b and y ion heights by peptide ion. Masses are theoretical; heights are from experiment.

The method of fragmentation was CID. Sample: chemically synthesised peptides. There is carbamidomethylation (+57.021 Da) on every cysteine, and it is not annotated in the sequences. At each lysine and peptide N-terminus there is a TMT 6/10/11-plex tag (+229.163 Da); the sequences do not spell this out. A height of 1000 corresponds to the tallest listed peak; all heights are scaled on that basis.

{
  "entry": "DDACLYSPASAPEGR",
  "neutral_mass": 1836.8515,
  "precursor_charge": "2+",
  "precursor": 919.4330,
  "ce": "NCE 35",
  "ms2": [[344.175, 20, "y7^2"], [345.197, 270, "b1"], [361.183, 10, "y3"], [458.236, 250, "y4"], [460.224, 1000, "b2"], [529.273, 120, "y5"], [531.261, 220, "b3"], [616.305, 140, "y6"], [687.342, 60, "y7"], [689.825, 40, "y13^2"], [691.292, 570, "b4"], [784.395, 910, "y8"], [804.376, 630, "b5"], [871.427, 860, "y9"], [967.439, 800, "b6"], [1034.490, 730, "y10"], [1054.471, 690, "b7"], [1147.574, 360, "y11"], [1151.524, 30, "b8"], [1222.561, 170, "b9"], [1307.605, 290, "y12"], [1309.593, 170, "b10"], [1378.642, 880, "y13"], [1380.630, 310, "b11"], [1477.683, 20, "b12"], [1493.669, 300, "y14"], [1606.726, 140, "b13"], [1663.747, 50, "b14"]]
}

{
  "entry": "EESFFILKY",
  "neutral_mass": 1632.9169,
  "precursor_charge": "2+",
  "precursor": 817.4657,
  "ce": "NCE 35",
  "ms2": [[359.213, 90, "b1"], [456.791, 20, "y5^2"], [488.255, 160, "b2"], [539.339, 240, "y2"], [573.842, 80, "y7^2"], [575.287, 100, "b3"], [652.423, 270, "y3"], [722.356, 150, "b4"], [726.929, 1000, "b8^2"], [765.507, 140, "y4"], [869.424, 240, "b5"], [912.576, 170, "y5"], [982.508, 300, "b6"], [1059.644, 70, "y6"], [1095.592, 200, "b7"], [1146.676, 200, "y7"], [1275.719, 120, "y8"]]
}

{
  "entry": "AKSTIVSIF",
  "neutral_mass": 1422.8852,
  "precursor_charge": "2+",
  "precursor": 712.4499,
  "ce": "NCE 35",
  "ms2": [[423.776, 100, "b4^2"], [480.318, 290, "b5^2"], [529.852, 500, "b6^2"], [573.368, 1000, "b7^2"], [629.910, 360, "b8^2"], [846.545, 20, "b4"], [959.629, 40, "b5"], [1058.697, 60, "b6"], [1145.729, 30, "b7"]]
}

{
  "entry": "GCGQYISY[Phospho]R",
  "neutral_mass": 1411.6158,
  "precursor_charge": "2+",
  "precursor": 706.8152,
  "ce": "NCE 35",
  "ms2": [[287.192, 120, "b1"], [418.149, 80, "y2"], [447.222, 200, "b2"], [504.244, 160, "b3"], [505.181, 390, "y3"], [563.723, 10, "y8^2"], [618.265, 230, "y4"], [632.302, 490, "b4"], [781.328, 290, "y5"], [795.366, 720, "b5"], [908.450, 1000, "b6"], [909.387, 380, "y6"], [966.408, 310, "y7"], [995.482, 330, "b7"], [1126.439, 60, "y8"], [1238.511, 200, "b8"]]
}

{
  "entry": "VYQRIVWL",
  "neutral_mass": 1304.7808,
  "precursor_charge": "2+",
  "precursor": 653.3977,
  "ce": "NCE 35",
  "ms2": [[318.181, 100, "y2"], [329.239, 220, "b1"], [388.734, 430, "b4^2"], [417.250, 30, "y3"], [445.276, 210, "b5^2"], [492.302, 130, "b2"], [494.811, 650, "b6^2"], [587.850, 1000, "b7^2"], [620.361, 120, "b3"], [686.435, 60, "y5"], [776.462, 50, "b4"], [814.493, 90, "y6"], [889.546, 50, "b5"], [977.557, 510, "y7"], [988.614, 270, "b6"], [1174.693, 20, "b7"]]
}

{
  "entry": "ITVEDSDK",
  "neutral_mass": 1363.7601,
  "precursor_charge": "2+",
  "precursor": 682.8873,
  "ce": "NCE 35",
  "ms2": [[343.254, 270, "b1"], [376.276, 1000, "y1"], [411.706, 20, "y5^2"], [444.302, 160, "b2"], [491.303, 60, "y2"], [543.370, 180, "b3"], [578.335, 850, "y3"], [672.413, 190, "b4"], [693.362, 170, "y4"], [787.440, 910, "b5"], [822.404, 290, "y5"], [874.472, 40, "b6"], [921.473, 230, "y6"], [989.499, 950, "b7"], [1022.520, 680, "y7"]]
}

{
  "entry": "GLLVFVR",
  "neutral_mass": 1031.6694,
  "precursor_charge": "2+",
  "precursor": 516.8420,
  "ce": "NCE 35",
  "ms2": [[175.119, 280, "y1"], [274.187, 30, "y2"], [287.192, 90, "b1"], [400.276, 380, "b2"], [421.256, 60, "y3"], [520.324, 70, "y4"], [612.428, 880, "b4"], [633.408, 140, "y5"], [746.492, 70, "y6"], [759.497, 1000, "b5"], [858.565, 410, "b6"]]
}

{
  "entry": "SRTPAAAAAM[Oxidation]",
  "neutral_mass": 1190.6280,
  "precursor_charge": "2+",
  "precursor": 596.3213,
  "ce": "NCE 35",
  "ms2": [[237.090, 50, "y2"], [308.127, 10, "y3"], [371.724, 20, "b5^2"], [379.165, 20, "y4"], [407.243, 40, "b6^2"], [442.761, 120, "b7^2"], [450.202, 20, "y5"], [473.303, 30, "b2"], [478.280, 340, "b8^2"], [513.798, 1000, "b9^2"], [521.239, 30, "y6"], [574.351, 220, "b3"], [618.292, 30, "y7"], [719.339, 20, "y8"], [742.441, 20, "b5"], [813.478, 50, "b6"], [884.515, 90, "b7"], [955.552, 120, "b8"], [1026.589, 180, "b9"]]
}

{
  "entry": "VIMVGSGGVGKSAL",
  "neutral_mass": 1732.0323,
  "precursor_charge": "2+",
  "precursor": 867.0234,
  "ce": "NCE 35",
  "ms2": [[329.239, 350, "b1"], [442.323, 460, "b2"], [502.801, 10, "y9^2"], [531.311, 10, "y10^2"], [573.363, 700, "b3"], [580.845, 20, "y11^2"], [646.366, 20, "y12^2"], [647.429, 80, "y4"], [672.432, 680, "b4"], [702.908, 10, "y13^2"], [704.450, 350, "y5"], [722.442, 370, "b11^2"], [729.453, 250, "b5"], [765.958, 500, "b12^2"], [801.476, 530, "b13^2"], [803.519, 140, "y6"], [816.485, 210, "b6"], [860.540, 10, "y7"], [873.507, 60, "b7"], [917.562, 290, "y8"], [930.528, 190, "b8"], [1004.594, 250, "y9"], [1029.596, 230, "b9"], [1061.615, 1000, "y10"], [1086.618, 50, "b10"], [1160.684, 480, "y11"], [1291.724, 450, "y12"], [1404.808, 390, "y13"]]
}

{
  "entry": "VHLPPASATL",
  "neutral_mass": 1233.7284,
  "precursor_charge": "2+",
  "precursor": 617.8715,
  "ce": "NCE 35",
  "ms2": [[233.150, 40, "y2"], [329.239, 20, "b1"], [387.247, 10, "b5^2"], [422.766, 232, "b6^2"], [466.298, 344, "b2"], [501.800, 354, "b8^2"], [552.324, 1000, "b9^2"], [559.309, 71, "y6"], [579.382, 959, "b3"], [656.361, 687, "y7"], [676.434, 61, "b4"], [769.445, 61, "y8"], [844.524, 101, "b6"], [906.504, 10, "y9"], [931.556, 20, "b7"], [1002.593, 81, "b8"]]
}

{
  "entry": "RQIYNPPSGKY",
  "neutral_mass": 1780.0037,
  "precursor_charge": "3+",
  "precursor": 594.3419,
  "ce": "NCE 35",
  "ms2": [[257.669, 30, "b2^2"], [314.211, 20, "b3^2"], [386.271, 20, "b1"], [390.726, 190, "y5^2"], [395.742, 100, "b4^2"], [439.253, 1000, "y6^2"], [452.764, 760, "b5^2"], [496.274, 10, "y7^2"], [501.290, 420, "b6^2"], [549.817, 110, "b7^2"], [596.361, 20, "y3"], [621.843, 20, "b9^2"], [627.414, 30, "b3"], [683.393, 210, "y4"], [780.445, 470, "y5"], [790.477, 80, "b4"], [877.498, 390, "y6"], [904.520, 390, "b5"], [991.541, 20, "y7"]]
}